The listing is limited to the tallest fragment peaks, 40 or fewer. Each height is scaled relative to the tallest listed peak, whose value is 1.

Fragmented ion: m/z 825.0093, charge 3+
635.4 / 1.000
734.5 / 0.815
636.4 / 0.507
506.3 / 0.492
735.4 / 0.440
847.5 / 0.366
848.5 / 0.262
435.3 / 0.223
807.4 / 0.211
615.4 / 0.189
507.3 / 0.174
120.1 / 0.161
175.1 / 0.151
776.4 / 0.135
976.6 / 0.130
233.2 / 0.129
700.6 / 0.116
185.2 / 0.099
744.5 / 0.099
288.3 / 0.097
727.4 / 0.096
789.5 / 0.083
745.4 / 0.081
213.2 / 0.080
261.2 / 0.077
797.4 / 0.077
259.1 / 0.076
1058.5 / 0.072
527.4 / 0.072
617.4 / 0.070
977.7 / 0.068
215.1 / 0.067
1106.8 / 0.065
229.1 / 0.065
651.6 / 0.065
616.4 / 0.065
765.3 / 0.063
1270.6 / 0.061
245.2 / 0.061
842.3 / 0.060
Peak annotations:
mz,ion
120.1,Imm-F
175.1,y1
233.2,a2
261.2,b2
288.3,y2
435.3,y3
506.3,y4
507.3,y4 iso1
615.4,b6-H3PO4
616.4,b6-H3PO4 iso1
617.4,y5-H2O
635.4,y5
636.4,y5 iso1
700.6,b12-H3PO4++
734.5,y6
735.4,y6 iso1
744.5,b7-H3PO4
807.4,y13-H2O++
842.3,b7
847.5,y7
976.6,y8
977.7,y8 iso1
1106.8,y18++
1270.6,b11-H3PO4
Best match: FLGS(+79.97)DLES(+79.97)EDDEELVEAFLR, very strong, 99%
Elemental formula: C101H155N23O45P2
Intensity explained: 80%
Bonds covered: 10 of 19
Protein: Coiled-coil domain-containing protein 8 (CCDC8, Q9H0W5)
Protein's organism: Homo sapiens
Measured neutral mass: 2472.006 Da

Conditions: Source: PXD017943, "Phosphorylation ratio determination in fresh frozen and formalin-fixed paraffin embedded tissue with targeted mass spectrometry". The origin of the sample is Homo sapiens. Sample details: material: fresh frozen brain tissue; clinical group: glioblastoma multiforme. These spectra were measured on Orbitrap Fusion Lumos. MS2 resolution: low (0.5 m/z tolerance).